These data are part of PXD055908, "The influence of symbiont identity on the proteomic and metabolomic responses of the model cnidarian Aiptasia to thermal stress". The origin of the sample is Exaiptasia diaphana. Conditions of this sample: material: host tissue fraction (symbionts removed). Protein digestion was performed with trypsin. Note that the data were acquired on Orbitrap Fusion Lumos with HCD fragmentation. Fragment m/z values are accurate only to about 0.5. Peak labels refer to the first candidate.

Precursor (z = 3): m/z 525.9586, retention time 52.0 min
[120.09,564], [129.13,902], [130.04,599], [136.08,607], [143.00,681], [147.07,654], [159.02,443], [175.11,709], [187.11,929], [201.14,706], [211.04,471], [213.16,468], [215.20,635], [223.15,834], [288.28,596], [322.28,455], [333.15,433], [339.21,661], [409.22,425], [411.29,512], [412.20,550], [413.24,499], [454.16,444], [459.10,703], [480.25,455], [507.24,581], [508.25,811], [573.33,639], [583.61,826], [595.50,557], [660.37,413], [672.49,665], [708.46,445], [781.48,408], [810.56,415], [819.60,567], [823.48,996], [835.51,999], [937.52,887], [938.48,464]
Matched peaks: 147.07 y1, 672.49 y6, 819.60 y7, 459.10 y8^2+, 129.13 y1-H2O, 573.33 y5 or b5, 120.09 imm F
Best match: KEVESSPFVEALLK [very strong]
Calculated monoisotopic mass: 1574.8556 Da | Mass error: -1.0 ppm | Cleavages seen: 4 of 13 | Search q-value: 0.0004 | Stretches of unproven order: K1-S6, V9-L13